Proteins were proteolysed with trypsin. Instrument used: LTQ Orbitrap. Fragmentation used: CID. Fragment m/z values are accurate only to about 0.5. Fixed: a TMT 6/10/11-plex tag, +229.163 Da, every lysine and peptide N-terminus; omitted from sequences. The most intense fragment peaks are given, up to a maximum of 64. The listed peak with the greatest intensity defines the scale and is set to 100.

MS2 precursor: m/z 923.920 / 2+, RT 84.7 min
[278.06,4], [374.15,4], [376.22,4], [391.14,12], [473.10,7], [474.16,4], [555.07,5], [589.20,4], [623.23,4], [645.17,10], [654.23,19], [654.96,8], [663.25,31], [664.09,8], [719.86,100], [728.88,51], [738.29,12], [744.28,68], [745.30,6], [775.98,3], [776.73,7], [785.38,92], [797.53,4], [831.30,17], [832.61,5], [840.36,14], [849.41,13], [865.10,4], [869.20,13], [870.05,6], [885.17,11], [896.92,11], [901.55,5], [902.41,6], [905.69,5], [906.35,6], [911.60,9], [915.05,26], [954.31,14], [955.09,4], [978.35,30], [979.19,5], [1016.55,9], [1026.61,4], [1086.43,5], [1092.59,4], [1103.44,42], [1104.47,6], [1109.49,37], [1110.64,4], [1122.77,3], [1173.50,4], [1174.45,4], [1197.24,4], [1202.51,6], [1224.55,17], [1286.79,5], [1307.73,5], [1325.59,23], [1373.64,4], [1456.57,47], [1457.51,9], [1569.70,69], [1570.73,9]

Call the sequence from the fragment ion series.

The precursor at m/z 923.920 with charge 2+ has a neutral mass of 1845.825 Da.

y ladder from the C-terminus, baseline water + proton = 19.018:
y2 278.06: +259.04 = a mass that would fit C + R, or M + Q
y3 391.14: +113.08 = L/I
y5 623.23: +232.09 = a mass that would fit C + E, or M + T
y6 738.29: +115.06 = D
y7 869.20: +130.91 = M
y8 1016.55: +147.35 = F
y9 1103.44: +86.89 = S
y10 1202.51: +99.07 = V
Delta mass, final y ion to intact peptide (MH+): 644.32 = an unread stretch

b series, N-terminal residue first, counted from a proton (1.007):
b 645.17: +644.16 = an unread stretch
b 744.28: +99.11 = V
b 831.30: +87.02 = S
b 978.35: +147.05 = F
b 1109.49: +131.14 = M
b 1224.55: +115.06 = D
b 1325.59: +101.04 = T
b 1456.57: +130.98 = M
b 1569.70: +113.13 = L/I
Delta mass, final b ion to full peptide (MH+ minus water): 259.12 = a mass that would fit C + R, or M + Q

Together the steps give [644.16]VSFMDTML[259.04], with each open stretch written as its mass. L = Leu or Ile.

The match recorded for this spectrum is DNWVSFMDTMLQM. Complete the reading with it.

644.16 = (+229.16)-DNW (calculated 644.312)
259.04 = QM (calculated 259.099)
The whole peptide comes to 1845.830 Da, against 1845.825 measured.

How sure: 99%
Annotation: 1569.70 -> b11; 744.28 -> b4; 1456.57 -> b10; 1103.44 -> y9; 1109.49 -> b7; 978.35 -> b6; 915.05 -> precursor-H2O^2+; 1325.59 -> b9; 1224.55 -> b8; 831.30 -> b5; 869.20 -> y7; 738.29 -> y6; 391.14 -> y3; 645.17 -> b3; 1016.55 -> y8; 1457.51 -> b10 iso1; 1570.73 -> b11 iso1; 1104.47 -> y9 iso1; 1202.51 -> y10; 745.30 -> b4 iso1; 870.05 -> y7 iso1; 1086.43 -> y9-NH3; 979.19 -> b6 iso1; 1092.59 -> b7-NH3; 278.06 -> y2; 623.23 -> y5; 1110.64 -> b7 iso1; 374.15 -> y3-NH3